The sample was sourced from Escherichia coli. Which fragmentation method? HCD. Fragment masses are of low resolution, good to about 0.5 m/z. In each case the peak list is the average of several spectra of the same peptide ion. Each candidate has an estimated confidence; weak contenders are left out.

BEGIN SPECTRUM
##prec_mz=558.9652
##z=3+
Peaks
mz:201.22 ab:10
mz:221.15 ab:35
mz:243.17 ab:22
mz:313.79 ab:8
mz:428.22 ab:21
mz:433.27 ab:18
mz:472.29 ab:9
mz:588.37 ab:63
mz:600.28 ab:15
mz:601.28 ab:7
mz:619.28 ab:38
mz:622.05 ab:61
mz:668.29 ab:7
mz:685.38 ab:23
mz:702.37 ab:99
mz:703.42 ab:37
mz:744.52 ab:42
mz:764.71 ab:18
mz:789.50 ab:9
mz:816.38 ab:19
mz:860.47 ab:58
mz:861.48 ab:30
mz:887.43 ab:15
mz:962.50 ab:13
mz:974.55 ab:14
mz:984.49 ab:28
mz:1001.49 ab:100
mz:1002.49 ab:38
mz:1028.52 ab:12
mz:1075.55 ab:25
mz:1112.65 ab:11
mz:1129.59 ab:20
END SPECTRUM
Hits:
1. GIFDIKDAINQVADR (confidence 99%)
Modified residues: none
Elemental formula: C73H119N21O24
Calculated monoisotopic mass: 1673.8737 Da
Intensity explained: 63%
Bonds covered: 7 of 14
Source protein: Uncharacterized protein YheO (yheO, P64624)
Position in protein: 201-215
Organism: Escherichia coli
Matched peaks:
433.27  b4
588.37  y5
622.05  y11(2+)
685.38  y6-17
702.37  y6
703.42  y6+i
789.50  b7
860.47  b8
861.48  b8+i
984.49  y9-17
1001.49  y9
1002.49  y9+i
1129.59  y10